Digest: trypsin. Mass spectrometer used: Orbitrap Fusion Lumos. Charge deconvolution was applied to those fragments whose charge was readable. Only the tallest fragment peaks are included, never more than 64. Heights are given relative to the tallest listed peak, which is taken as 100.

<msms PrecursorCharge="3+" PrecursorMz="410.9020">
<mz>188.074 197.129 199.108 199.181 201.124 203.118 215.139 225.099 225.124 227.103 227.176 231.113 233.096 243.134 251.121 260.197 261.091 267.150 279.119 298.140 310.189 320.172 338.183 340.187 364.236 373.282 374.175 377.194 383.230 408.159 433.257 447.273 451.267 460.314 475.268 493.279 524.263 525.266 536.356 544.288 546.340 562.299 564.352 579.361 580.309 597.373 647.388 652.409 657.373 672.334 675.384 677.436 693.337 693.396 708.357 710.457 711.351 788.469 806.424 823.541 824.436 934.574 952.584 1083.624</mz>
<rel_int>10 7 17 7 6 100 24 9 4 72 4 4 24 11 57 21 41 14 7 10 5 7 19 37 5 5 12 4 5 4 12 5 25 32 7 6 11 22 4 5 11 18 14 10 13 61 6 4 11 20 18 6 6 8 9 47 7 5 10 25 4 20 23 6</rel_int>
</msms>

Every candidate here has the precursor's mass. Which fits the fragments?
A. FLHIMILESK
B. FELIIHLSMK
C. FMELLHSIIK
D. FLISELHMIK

C, FMELLHSIIK.

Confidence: 0.99
Ion assignments:
- y2+, 260.197
- y3+, 373.282
- y4+, 460.314
- y5+, 597.373
- y6+, 710.457
- y7+, 823.541
- y8+, 952.584
- y9+, 1083.624
- b2+, 279.119
- b3+, 408.159
- y5-H2O+, 579.361
- y8-H2O+, 934.574
- b6-H2O++, 377.194
- a2+, 251.121
- int(LHS-H2O), 320.172
- int(LHS), 338.183
- int(LLH), 364.236
- int(MEL), 374.175
- int(LLHS), 451.267
- int(ELLH), 493.279